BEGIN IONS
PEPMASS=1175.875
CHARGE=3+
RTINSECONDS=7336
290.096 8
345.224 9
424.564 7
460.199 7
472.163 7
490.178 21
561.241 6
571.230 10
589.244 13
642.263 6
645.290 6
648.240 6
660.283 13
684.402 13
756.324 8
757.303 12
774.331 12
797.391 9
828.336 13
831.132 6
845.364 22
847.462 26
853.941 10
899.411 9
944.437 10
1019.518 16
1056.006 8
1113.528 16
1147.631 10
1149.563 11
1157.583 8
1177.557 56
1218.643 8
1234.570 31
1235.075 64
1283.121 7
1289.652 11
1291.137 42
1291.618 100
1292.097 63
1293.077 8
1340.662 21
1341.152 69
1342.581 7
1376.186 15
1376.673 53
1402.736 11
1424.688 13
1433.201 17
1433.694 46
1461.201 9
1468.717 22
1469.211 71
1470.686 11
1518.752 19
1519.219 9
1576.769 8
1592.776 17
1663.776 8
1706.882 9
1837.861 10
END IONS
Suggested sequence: none found

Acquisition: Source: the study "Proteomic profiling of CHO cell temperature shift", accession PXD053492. The sample originates from Cricetulus griseus. The sample: strain: CHO-K1 (monoclonal antibody producing); material: cells; medium: SFM-II; treatment: temperature shift to 31 °C. The proteins had been digested by trypsin. For these measurements the instrument was Orbitrap Eclipse and fragmentation was done by HCD.